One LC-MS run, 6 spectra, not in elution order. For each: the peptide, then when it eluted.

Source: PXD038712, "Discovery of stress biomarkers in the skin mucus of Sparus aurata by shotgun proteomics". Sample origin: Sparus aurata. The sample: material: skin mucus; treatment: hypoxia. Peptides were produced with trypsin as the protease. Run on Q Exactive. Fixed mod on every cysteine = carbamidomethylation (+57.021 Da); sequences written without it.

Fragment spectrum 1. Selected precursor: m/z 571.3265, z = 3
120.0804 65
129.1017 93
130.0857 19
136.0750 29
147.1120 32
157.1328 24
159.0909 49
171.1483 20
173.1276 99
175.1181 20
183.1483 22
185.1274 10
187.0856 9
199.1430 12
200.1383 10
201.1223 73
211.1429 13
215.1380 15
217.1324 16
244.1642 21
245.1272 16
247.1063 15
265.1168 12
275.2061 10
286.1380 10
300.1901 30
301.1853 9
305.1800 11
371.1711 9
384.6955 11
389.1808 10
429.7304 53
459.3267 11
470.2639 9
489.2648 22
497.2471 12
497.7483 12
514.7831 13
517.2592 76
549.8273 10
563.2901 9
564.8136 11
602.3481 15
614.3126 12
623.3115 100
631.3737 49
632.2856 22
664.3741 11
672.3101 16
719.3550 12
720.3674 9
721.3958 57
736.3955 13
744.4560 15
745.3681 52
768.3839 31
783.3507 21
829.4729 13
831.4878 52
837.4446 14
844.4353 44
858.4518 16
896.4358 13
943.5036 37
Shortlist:
- IKEENPGISIGDIAKK | 99%
Assigned peaks: y1 147.1120, y2 275.2061, y4 459.3267, y6 631.3737, y7 744.4560, y8 831.4878, y11++ 549.8273, b5 614.3126, b7 768.3839, b7++ 384.6955, y1-H2O 129.1017, y1-NH3 130.0857
Looks chimeric with: SIVVIDPDTGK/2 at m/z 572.32, with b2 201.1223, b3 300.1901, y3 305.1800, y5 517.2592, y6 632.2856, y7 745.3681, y8 844.4353, y9 943.5036
Elution time: 63.2 minutes

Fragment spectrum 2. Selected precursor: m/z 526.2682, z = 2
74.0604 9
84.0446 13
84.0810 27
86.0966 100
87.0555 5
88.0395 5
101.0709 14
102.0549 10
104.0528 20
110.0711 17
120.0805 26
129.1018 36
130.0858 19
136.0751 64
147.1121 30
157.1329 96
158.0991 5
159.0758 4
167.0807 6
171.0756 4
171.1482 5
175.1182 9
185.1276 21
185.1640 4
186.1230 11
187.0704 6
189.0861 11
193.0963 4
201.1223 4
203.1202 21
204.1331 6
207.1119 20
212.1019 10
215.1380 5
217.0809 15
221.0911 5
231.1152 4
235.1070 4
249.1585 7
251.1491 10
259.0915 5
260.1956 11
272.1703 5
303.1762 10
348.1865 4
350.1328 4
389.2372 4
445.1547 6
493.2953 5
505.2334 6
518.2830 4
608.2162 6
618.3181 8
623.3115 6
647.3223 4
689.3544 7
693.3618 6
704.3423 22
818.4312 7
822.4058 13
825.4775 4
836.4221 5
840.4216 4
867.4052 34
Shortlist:
- AIYGEEEIK | 99%
Assigned peaks: y1 147.1121, y2 260.1956, y3 389.2372, y4 518.2830, y5 647.3223, y6 704.3423, y7 867.4052, b2 185.1276, b3 348.1865, y1-H2O 129.1018, y1-NH3 130.0858, a2 157.1329, GE-CO internal 159.0758, GE internal 187.0704, YG-CO internal 193.0963, YG internal 221.0911, EE internal 259.0915, YGE internal 350.1328, GEEE internal 445.1547, Imm-E-H2O 84.0446, Imm-K-NH3 84.0810, Imm-L/I 86.0966, Imm-E 102.0549, Imm-Y 136.0751
Elution time: 44.0 minutes

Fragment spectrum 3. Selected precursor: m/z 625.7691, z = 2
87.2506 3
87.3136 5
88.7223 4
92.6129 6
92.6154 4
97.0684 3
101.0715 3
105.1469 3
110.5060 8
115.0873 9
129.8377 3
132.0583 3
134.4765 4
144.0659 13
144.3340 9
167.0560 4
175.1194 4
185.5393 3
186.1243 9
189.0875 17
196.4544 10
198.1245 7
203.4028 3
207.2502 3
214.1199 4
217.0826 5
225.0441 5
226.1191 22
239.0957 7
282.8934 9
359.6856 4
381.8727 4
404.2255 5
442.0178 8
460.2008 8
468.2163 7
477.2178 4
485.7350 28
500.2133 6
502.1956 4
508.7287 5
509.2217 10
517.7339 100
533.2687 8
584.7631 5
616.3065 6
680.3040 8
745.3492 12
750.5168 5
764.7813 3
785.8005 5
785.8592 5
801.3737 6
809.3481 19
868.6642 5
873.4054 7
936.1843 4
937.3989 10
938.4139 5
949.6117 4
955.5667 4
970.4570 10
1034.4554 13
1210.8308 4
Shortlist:
- DTPQEM(+15.99)EQTR | 99%
Assigned peaks: y1 175.1194, y3 404.2255, y4 533.2687, y5 680.3040, y6 809.3481, y7 937.3989, y8 1034.4554, y8++ 517.7339, b2 217.0826, y5-CH4SO 616.3065, y6-CH4SO 745.3492, y7-CH4SO 873.4054, y7-H2O++ 460.2008, y8-CH4SO 970.4570, y8-CH4SO++ 485.7350, y8-H2O++ 508.7287, y8-NH3++ 509.2217, a2 189.0875, PQEM(+15.99) internal 502.1956, Imm-Q 101.0715
Elution time: 18.5 minutes

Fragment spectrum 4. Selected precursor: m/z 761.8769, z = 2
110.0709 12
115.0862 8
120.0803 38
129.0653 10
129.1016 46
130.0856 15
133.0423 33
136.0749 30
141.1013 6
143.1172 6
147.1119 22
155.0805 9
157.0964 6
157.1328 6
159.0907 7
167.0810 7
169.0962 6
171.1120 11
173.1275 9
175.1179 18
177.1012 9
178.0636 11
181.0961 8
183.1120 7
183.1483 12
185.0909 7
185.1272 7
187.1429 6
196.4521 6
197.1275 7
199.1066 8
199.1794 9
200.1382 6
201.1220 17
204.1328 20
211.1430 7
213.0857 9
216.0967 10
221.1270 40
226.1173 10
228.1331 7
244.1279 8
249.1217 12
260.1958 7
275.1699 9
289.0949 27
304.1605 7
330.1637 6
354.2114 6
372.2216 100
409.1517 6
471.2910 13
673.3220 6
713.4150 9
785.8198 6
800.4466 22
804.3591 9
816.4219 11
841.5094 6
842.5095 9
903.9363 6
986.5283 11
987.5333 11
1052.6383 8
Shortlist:
- TFCQWSIEVPAGK | 90%
Assigned peaks: y1 147.1119, y2 204.1328, y3 275.1699, y4 372.2216, y5 471.2910, y7 713.4150, y8 800.4466, y9 986.5283, b2 249.1217, b3 409.1517, y1-H2O 129.1016, y1-NH3 130.0856, y4-H2O 354.2114, a2 221.1270, PAG internal 226.1173, SIE internal 330.1637, Imm-F 120.0803, Imm-C(cam) 133.0423, Imm-W 159.0907, y9 isotope 987.5333
Elution time: 103.8 minutes

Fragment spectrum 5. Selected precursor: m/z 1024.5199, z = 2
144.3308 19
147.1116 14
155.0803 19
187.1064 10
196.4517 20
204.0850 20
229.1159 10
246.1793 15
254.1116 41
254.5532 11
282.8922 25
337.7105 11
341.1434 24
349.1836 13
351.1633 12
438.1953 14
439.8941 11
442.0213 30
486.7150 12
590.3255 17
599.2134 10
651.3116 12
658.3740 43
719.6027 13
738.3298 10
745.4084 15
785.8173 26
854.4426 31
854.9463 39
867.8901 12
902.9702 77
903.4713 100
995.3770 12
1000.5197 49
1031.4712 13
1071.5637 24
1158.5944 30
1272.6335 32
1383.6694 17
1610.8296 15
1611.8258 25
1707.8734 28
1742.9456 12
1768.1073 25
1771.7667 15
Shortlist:
- DAGPPPLQNSAPASSPSVEVK | 99%
Assigned peaks: y1 147.1116, y2 246.1793, y6 658.3740, y7 745.4084, y9 903.4713, y10 1000.5197, y11 1071.5637, y12 1158.5944, y13 1272.6335, y16 1610.8296, y17 1707.8734, y17++ 854.4426, y18++ 902.9702, b4 341.1434, b5 438.1953, y14-NH3 1383.6694, b11-NH3 1031.4712, GP internal 155.0803, SV internal 187.1064, VE internal 229.1159, GPPP internal 349.1836, y17++ isotope 854.9463, y16 isotope 1611.8258
Elution time: 68.0 minutes

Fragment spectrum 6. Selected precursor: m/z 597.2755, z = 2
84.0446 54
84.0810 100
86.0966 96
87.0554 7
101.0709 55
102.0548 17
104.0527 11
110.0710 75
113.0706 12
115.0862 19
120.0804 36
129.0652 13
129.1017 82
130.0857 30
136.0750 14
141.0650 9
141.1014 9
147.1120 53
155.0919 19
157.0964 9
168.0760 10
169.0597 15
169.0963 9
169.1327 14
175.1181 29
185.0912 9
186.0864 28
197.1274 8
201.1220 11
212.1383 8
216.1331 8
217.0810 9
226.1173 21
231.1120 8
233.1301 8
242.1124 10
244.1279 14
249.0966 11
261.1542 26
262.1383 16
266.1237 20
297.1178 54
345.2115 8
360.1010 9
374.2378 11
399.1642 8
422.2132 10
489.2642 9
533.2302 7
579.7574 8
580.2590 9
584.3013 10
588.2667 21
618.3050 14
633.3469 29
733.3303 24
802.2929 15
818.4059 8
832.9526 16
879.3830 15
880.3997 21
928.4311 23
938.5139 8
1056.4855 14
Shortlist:
- QGQFDEDLNK | 99%
Assigned peaks: y1 147.1120, y2 261.1542, y3 374.2378, y4 489.2642, y5 618.3050, y6 733.3303, y7 880.3997, b2 186.0864, y1-H2O 129.1017, y1-NH3 130.0857, y2-NH3 244.1279, b2-H2O 168.0760, b2-NH3 169.0597, b3-NH3 297.1178, b7-H2O 802.2929, a1 101.0709, precursor-H2O++ 588.2667, DED internal 360.1010, Imm-E-H2O 84.0446, Imm-K-NH3 84.0810, Imm-L/I 86.0966, Imm-N 87.0554, Imm-E 102.0548, Imm-F 120.0804
Elution time: 35.5 minutes